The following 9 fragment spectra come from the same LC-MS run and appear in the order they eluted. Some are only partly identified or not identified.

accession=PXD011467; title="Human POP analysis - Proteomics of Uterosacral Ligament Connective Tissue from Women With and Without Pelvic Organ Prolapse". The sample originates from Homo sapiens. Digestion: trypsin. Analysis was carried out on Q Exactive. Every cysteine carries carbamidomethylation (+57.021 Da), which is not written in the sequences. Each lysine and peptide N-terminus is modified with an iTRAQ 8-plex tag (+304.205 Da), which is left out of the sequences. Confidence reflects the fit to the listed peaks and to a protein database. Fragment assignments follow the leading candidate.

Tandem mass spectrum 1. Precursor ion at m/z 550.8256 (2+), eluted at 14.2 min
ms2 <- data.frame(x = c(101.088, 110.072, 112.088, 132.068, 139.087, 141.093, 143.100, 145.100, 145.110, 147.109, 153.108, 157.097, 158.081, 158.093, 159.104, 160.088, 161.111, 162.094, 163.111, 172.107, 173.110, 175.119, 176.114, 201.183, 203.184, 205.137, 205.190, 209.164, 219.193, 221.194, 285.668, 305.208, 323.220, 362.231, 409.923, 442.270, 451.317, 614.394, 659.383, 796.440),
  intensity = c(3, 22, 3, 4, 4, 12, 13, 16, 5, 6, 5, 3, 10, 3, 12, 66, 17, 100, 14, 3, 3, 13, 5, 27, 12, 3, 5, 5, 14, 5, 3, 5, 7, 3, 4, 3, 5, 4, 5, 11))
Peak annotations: no ion series assigned
Proposed sequence: unknown

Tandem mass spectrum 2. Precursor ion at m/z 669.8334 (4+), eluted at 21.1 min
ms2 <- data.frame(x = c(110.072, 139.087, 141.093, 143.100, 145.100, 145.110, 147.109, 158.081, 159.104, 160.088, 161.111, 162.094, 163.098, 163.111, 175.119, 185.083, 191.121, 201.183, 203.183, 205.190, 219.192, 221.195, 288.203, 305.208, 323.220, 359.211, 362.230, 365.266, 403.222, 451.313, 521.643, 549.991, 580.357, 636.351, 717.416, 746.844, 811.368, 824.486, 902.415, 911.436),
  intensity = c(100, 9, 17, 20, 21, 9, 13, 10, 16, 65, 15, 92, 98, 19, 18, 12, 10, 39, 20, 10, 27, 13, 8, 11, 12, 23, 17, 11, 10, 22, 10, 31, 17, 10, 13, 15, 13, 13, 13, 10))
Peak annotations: y1 +K at 451.313, y2 +E at 580.357, y3 +H at 717.416, y3 2+ at 359.211, b10 2+ at 746.844, b11 2+ +E at 811.368, b13 2+ +IS at 911.436, b13-H2O 2+ at 902.415, H immonium at 110.072
Proposed sequence: QEEEREQGSDEISHHEK picked at isotope +1
Confidence: probable
Not ruled out: n/a
Intensity explained: 25%
Source protein: Caldesmon (CALD1, Q05682)

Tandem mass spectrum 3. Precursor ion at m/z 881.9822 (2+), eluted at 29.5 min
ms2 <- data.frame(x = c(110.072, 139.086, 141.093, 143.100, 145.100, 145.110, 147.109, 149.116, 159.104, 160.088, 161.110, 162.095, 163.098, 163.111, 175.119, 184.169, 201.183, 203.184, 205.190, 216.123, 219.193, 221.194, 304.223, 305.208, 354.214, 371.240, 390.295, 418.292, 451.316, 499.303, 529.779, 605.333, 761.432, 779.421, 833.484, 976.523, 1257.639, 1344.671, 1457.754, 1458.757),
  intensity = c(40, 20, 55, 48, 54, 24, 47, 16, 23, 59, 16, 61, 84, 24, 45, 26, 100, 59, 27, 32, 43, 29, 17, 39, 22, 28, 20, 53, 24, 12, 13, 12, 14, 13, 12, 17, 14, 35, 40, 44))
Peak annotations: y1 +R at 175.119, y3 +PV at 371.240, y5 +AY at 605.333, y7 +GV at 761.432, y9 +SQ at 976.523, y12 +GSH at 1257.639, y13 +S at 1344.671, b1 +L at 418.292, b8 2+ at 529.779, y3-NH3 at 354.214, a1 at 390.295, H immonium at 110.072
Proposed sequence: LSGSHSQGVAYPVR picked at isotope +1
Confidence: confident
Not ruled out: n/a
Intensity explained: 23%
Source protein: Basement membrane-specific heparan sulfate proteoglycan core protein (HSPG2, P98160)

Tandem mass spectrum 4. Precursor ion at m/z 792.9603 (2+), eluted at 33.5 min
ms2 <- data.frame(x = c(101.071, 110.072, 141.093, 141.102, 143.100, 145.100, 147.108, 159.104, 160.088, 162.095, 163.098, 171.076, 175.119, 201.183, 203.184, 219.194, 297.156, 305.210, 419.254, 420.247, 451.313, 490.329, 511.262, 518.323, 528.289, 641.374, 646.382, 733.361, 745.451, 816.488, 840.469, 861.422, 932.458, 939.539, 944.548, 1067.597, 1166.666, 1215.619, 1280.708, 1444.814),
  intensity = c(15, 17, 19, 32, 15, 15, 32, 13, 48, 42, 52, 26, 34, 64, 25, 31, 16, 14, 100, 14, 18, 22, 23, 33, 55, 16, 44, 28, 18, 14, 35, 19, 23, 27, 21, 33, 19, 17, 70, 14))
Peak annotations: y1 +R at 175.119, y5 at 528.289, y6 +L at 641.374, y8 +AQ at 840.469, y9 +V at 939.539, y10 +Q at 1067.597, y11 +V at 1166.666, b1 +N at 419.254, b2 +V at 518.323, b3 +Q at 646.382, b4 +V at 745.451, b5 +A at 816.488, b6 +Q at 944.548, y5-NH3 at 511.262, a2 at 490.329, int(PAQ) at 297.156, Q immonium at 101.071
Proposed sequence: NVQVAQLPAQGR
Confidence: confident
Not ruled out: n/a
Intensity explained: 45%
Source protein: Neutrophil elastase (ELANE, P08246)

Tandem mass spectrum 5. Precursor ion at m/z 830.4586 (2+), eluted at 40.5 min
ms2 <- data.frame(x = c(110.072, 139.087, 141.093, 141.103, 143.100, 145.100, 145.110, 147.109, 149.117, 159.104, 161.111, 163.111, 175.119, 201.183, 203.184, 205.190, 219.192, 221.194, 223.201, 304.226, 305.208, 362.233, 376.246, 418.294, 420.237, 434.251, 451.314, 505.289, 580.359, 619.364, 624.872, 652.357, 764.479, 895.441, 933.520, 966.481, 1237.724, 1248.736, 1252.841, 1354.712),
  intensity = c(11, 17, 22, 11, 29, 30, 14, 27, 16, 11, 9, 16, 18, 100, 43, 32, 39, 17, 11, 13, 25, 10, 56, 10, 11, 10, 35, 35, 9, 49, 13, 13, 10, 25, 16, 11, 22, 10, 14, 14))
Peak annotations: y1 +K at 451.314, y2 +E at 580.359, y4 +AL at 764.479, b1 +A at 376.246, b2 +E at 505.289, b3 +F at 652.357, b5 +QD at 895.441, b6 +A at 966.481
Proposed sequence: AEFQDALEK picked at isotope +1
Confidence: confident
Not ruled out: n/a
Intensity explained: 22%

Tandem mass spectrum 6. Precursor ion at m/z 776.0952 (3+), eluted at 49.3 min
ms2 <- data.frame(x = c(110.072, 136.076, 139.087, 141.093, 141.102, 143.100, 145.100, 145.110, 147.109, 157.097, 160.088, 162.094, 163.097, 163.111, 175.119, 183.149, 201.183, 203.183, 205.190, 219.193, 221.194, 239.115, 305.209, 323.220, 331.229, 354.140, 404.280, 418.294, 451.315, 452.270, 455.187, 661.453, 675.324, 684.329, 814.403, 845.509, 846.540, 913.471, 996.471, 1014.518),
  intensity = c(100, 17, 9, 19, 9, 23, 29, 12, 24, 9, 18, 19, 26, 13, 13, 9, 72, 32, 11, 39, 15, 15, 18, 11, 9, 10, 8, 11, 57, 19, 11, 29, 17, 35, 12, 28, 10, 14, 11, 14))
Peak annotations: y1 +K at 451.315, y3 +PL at 661.453, y3 2+ at 331.229, b4 at 814.403, b5 +V at 913.471, b6 +T at 1014.518, b9 2+ +HTD at 684.329, b9-H2O 2+ at 675.324, int(HTD) at 354.140, int(THTD) at 455.187, H immonium at 110.072, tag ion at 305.209
Proposed sequence: FTCTVTHTDLPSPLK picked at isotope +1
Confidence: likely
Not ruled out: n/a

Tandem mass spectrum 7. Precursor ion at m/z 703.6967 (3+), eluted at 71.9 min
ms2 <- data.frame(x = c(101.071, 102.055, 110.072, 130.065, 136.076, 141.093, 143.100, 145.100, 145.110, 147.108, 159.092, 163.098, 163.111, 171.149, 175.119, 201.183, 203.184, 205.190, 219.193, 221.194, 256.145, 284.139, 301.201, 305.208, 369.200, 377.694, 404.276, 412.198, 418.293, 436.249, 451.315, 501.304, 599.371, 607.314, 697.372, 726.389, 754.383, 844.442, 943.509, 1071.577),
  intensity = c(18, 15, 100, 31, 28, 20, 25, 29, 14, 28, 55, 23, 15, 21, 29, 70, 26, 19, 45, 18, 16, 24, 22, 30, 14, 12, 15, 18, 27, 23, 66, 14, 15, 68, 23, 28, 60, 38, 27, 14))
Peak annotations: y1 +R at 175.119, y3 +HG at 369.200, y6 +TNI at 697.372, y7 +F at 844.442, y8 +V at 943.509, y9 +Q at 1071.577, b1 +M at 436.249, b3 +GN at 607.314, b4 +F at 754.383, a4 at 726.389, int(PWQ) at 412.198, Q immonium at 101.071, H immonium at 110.072, W immonium at 159.092
Proposed sequence: MGNFPWQVFTNIHGR picked at isotope +1
Confidence: confident
Not ruled out: n/a
Intensity explained: 43%
Source protein: Complement C1r subcomponent (C1R, P00736)

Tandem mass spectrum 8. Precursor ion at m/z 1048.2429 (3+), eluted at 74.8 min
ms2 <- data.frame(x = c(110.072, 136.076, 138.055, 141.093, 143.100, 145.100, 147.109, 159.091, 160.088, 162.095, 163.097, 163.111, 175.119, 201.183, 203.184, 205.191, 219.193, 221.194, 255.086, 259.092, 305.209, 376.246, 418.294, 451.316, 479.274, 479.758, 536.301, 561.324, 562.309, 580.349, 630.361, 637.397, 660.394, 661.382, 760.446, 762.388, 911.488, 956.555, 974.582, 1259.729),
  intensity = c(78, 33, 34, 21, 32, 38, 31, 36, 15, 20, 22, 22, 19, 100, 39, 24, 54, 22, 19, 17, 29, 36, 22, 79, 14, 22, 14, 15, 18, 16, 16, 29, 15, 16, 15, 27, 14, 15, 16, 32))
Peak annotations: y1 +K at 451.316, y2 +W at 637.397, y8 at 1259.729, y8 2+ at 630.361, b1 +A at 376.246, b3 +GQ[Deamidated] at 562.309, b4 +V at 661.382, b5 +V at 760.446, b7 +TI at 974.582, b7-H2O at 956.555, H immonium at 110.072, W immonium at 159.091, tag ion at 305.209
Proposed sequence: AGQ[Deamidated]VVTIWAAGAGATHSPPTDLVWK
Confidence: likely
Not ruled out: n/a

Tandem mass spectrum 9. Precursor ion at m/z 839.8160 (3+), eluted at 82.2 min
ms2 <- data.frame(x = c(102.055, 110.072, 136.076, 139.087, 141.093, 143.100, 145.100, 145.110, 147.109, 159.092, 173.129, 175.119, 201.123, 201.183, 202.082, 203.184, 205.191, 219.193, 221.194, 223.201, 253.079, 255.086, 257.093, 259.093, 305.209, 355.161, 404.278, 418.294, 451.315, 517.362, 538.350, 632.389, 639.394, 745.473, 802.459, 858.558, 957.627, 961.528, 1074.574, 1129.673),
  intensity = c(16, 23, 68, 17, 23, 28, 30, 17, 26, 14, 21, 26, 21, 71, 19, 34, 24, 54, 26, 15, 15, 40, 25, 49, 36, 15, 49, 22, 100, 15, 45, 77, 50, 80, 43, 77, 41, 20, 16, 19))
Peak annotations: y1 +K at 451.315, y2 +S at 538.350, y3 +T at 639.394, y4 +Y at 802.459, y7 +NSA at 1074.574, b1 +V at 404.278, b2 +L at 517.362, b3 +D at 632.389, b4 +L at 745.473, b5 +I at 858.558, b6 +V at 957.627, b8 +N[Deamidated]G at 1129.673, int(IS-CO) at 173.129, int(IS) at 201.123, int(NS) at 202.082, Y immonium at 136.076, tag ion at 305.209
Proposed sequence: VLDLIVN[Deamidated]GISINSAYTSK picked at isotope +1
Confidence: probable
Not ruled out: n/a
Intensity explained: 55%
Source protein: Plasma membrane calcium-transporting ATPase 4 (ATP2B4, P23634)